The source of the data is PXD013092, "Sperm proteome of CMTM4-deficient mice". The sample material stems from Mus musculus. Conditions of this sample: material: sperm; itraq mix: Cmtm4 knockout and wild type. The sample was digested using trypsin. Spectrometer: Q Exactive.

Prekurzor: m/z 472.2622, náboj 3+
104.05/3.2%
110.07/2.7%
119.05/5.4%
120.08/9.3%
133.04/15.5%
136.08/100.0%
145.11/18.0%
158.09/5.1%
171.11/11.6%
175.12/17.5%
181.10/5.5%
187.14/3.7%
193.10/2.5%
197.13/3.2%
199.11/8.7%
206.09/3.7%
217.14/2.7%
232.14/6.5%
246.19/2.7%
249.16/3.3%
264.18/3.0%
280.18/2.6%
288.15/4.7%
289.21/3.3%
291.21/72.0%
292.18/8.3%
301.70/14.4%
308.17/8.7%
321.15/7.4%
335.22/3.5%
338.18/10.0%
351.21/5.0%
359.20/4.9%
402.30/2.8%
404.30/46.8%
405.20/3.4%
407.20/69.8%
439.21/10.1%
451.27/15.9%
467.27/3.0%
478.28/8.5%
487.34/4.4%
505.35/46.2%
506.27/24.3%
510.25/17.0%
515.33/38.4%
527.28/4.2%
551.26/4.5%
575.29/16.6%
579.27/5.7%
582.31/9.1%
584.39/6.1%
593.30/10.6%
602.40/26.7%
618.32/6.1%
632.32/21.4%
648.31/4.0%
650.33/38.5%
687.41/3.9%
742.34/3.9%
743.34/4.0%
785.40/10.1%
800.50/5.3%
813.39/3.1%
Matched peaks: 291.21 (y1), 404.30 (y2), 505.35 (y3), 602.40 (y4), 301.70 (y4^2), 292.18 (b1), 407.20 (b2), 506.27 (b3), 593.30 (b4), 650.33 (b5), 813.39 (b6), 487.34 (y3-H2O), 584.39 (y4-H2O), 575.29 (b4-H2O), 632.32 (b5-H2O), 264.18 (a1), 478.28 (a3), 785.40 (a6), 171.11 (internal PT-CO), 181.10 (internal PT-H2O), 199.11 (internal PT), 120.08 (imm(F)), 136.08 (imm(Y)), 145.11 (whole tag)
Possible identities:
  (+144.10)-FDVSGYPTIK(+144.10) [toss-up]
  (+144.10)-FDVSGYPTLK(+144.10) [toss-up]
These differ only by I and L, which have the same mass.
Neutral mass: 1413.765 Da